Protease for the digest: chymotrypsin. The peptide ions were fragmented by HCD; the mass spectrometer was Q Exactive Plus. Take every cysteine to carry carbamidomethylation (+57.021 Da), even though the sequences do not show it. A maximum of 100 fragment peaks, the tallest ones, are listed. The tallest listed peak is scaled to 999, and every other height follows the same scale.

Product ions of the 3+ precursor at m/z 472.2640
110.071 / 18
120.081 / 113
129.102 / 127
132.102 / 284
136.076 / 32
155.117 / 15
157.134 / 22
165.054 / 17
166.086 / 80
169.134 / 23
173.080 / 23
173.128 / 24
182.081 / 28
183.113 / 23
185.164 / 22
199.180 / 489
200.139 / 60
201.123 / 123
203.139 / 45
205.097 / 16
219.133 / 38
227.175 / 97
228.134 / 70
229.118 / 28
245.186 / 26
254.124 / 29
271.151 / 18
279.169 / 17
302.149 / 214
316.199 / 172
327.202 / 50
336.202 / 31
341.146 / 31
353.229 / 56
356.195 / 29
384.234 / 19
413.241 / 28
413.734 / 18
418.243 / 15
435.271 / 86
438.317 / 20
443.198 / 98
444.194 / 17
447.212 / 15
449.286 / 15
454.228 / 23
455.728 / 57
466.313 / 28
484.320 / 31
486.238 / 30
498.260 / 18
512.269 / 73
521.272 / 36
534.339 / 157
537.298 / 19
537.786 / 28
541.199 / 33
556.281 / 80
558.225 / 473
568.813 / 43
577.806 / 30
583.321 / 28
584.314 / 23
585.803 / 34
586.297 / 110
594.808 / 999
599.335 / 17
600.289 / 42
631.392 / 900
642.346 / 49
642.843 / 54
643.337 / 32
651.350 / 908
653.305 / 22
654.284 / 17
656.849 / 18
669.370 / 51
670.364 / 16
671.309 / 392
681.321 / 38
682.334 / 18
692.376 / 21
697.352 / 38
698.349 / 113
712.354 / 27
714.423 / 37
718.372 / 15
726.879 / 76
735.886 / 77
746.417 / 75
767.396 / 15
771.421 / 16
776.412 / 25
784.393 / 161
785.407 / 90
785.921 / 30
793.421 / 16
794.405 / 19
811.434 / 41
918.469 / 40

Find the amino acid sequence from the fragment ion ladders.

For precursor m/z 472.2640 and charge 3+: neutral mass 1413.770 Da.

Take water plus a proton (19.018) as the start and read the y series from the C-terminus:
y1 166.086: +147.068 = F
y2 279.169: +113.083 = L/I
y3 435.271: +156.102 = R
y4 534.339: +99.068 = V
y5 631.392: +97.053 = P
y6 746.417: +115.025 = D
y8 918.469: +172.052 = a gap that could be D + G
Difference between MH+ and the last y ion: 496.31 = a gap, left open

With a proton (1.007) as the starting point, the b ladder from the N-terminus reads:
b2 227.175: +226.168 = maybe L/I + L/I
b? 669.370: +442.195 = a gap, left open
b? 784.393: +115.023 = D

b 227.175 plus y 918.469 differs from the neutral mass plus two protons by 270.14 = a gap that could be N + R

These singly charged ions give only part of the sequence: [gap 226.168][gap 270.14][gap 172.052]DPVRLF. Read L as L or I.

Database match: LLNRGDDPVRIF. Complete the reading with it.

Gap 226.168 -> LL (226.168)
Gap 270.14 -> NR (270.144)
Gap 172.052 -> GD (172.048)
Calculated mass 1413.773 Da; observed 1413.770 Da.

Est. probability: 0.99
Labelled peaks:
ion	m/z
imm F	120.081
y1	166.086
a2	199.180
internal LN-CO	200.139
b2	227.175
internal LN	228.134
internal NR	271.151
y2	279.169
y5^2+	316.199
internal PVR	353.229
internal LNR	384.234
y3-NH3	418.243
y3	435.271
internal NRGD	443.198
internal PVRI	466.313
y4	534.339
y9^2+	537.786
b10^2+	568.813
y10-H2O^2+	585.803
y10-NH3^2+	586.297
y10^2+	594.808
y5	631.392
y11-H2O^2+	642.346
y11-NH3^2+	642.843
y11^2+	651.350
b6	669.370
y6	746.417
b7	784.393
y8	918.469